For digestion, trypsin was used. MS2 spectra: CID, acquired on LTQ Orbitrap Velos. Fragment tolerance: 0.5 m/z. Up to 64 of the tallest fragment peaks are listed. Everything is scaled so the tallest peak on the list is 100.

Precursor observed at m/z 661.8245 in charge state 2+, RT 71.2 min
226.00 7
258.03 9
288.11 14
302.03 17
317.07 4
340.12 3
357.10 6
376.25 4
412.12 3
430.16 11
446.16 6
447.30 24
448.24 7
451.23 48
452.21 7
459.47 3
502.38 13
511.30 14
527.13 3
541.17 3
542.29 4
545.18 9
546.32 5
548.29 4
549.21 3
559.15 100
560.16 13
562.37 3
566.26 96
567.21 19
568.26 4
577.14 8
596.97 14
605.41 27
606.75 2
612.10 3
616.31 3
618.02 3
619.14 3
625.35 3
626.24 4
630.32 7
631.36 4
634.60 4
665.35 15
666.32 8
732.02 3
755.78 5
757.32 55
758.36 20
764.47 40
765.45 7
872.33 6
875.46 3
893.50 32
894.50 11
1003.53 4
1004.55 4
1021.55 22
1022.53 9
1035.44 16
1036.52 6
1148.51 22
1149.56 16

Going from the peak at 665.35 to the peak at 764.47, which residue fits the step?
The distance between the peaks is 99.12, which fits the residue mass of valine (V), 99.07.

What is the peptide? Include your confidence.
1. (ac)-AGMQEVVDYLR (99%)

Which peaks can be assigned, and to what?
y2 288.11, b3 302.03, b4-H2O 412.12, b4 430.16, y7 2+ 447.30, y3 451.23, y3 isotope 452.21, y8-H2O 2+ 502.38, y8 2+ 511.30, b5-H2O 541.17, y4-H2O 548.29, b5 559.15, b5 isotope 560.16, y4 566.26, y4 isotope 567.21, y10 2+ 605.41, a6 630.32, y5 665.35, y5 isotope 666.32, b7 757.32, b7 isotope 758.36, y6 764.47, y6 isotope 765.45, b8 872.33, y7-H2O 875.46, y7 893.50, y7 isotope 894.50, y8-H2O 1003.53, y8-NH3 1004.55, y8 1021.55, y8 isotope 1022.53, b9 1035.44, b9 isotope 1036.52, b10 1148.51, b10 isotope 1149.56